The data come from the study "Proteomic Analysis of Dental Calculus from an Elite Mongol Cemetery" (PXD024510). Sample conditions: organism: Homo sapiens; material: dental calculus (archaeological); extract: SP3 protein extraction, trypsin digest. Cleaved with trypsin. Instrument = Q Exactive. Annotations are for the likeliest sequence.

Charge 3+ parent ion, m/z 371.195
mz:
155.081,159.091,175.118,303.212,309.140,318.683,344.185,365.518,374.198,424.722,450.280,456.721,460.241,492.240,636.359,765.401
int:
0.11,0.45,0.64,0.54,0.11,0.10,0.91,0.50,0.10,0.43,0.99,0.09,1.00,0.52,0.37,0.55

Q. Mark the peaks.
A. y7-CH4SO^2 = 460.241, y3 = 450.280, y1 = 175.118, y5 = 765.401, y2 = 303.212, y7^2 = 492.240, prec-NH3^3 = 365.518, immonium W = 159.091, y6-CH4SO^2 = 424.722, y4 = 636.359, y4^2 = 318.683, y5-H2O^2 = 374.198, y6^2 = 456.721

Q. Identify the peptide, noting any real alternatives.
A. KAM(+15.99)EWFKR
Match probability: 99%

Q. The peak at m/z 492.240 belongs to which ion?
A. m/z 492.240 is identified as y7^2, representing the last 7 residues (AMEWFKR), charge 2+.

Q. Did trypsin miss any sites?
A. The chain stayed uncut after K1 and K7, which makes 2.